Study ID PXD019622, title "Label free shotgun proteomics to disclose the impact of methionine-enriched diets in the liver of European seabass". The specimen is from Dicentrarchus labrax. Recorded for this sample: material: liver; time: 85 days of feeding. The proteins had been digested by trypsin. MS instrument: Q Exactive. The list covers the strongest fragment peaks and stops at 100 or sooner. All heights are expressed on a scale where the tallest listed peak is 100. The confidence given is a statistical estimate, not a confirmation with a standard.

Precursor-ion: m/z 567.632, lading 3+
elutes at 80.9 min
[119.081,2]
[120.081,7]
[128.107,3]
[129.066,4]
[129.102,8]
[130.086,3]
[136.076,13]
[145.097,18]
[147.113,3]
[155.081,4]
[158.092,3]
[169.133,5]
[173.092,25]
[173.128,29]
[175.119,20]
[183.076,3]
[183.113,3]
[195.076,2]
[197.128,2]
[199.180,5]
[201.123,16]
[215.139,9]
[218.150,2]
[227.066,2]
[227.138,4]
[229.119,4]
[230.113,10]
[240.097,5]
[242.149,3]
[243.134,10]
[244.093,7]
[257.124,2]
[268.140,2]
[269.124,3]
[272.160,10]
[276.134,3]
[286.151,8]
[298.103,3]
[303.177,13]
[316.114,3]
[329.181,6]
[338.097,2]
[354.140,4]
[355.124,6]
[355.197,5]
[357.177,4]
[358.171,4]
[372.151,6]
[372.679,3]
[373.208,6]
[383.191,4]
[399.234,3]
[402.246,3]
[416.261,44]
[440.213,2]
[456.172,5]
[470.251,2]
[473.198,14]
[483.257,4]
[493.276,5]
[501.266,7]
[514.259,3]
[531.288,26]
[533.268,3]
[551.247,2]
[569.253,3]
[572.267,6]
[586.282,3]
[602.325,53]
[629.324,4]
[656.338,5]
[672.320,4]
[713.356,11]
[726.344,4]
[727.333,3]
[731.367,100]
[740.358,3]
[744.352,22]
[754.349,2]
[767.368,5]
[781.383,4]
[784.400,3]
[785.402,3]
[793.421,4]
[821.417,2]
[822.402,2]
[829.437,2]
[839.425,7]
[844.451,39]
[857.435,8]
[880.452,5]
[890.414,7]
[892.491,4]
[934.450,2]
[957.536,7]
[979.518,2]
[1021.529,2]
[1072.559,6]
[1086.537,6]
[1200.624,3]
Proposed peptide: TAVTQQDLIEADLQR
Confidence in the match: 0.99
Theoretical neutral mass: 1699.8741 Da
Intensity explained: 75%
Backbone bonds with an ion: 13 of 14
Protein match: Retinol dehydrogenase 1 (rdh1, A0A8C4IL34)
Species: Dicentrarchus labrax
Precursor neutral mass: 1699.874 Da
Fragment ions: 175.119 y1; 303.177 y2; 416.261 y3; 531.288 y4; 602.325 y5; 731.367 y6; 844.451 y7; 957.536 y8; 1072.559 y9; 1200.624 y10; 173.092 b2; 272.160 b3; 373.208 b4; 501.266 b5; 629.324 b6; 744.352 b7; 857.435 b8; 158.092 y1-NH3; 286.151 y2-NH3; 399.234 y3-NH3; 514.259 y4-NH3; 713.356 y6-H2O; 155.081 b2-H2O; 355.197 b4-H2O; 483.257 b5-H2O; 726.344 b7-H2O; 839.425 b8-H2O; 145.097 a2; 829.437 a8; 173.128 int(VT-CO); 183.113 int(VT-H2O); 201.123 int(VT); 215.139 int(IE-CO); 229.119 int(DL); 230.113 int(TQ); 242.149 int(LQ); 243.134 int(IE); 244.093 int(QD); 257.124 int(QQ); 298.103 int(EAD-H2O); 316.114 int(EAD); 329.181 int(VTQ); 357.177 int(QDL); 358.171 int(TQQ); 372.151 int(QQD); 473.198 int(TQQD)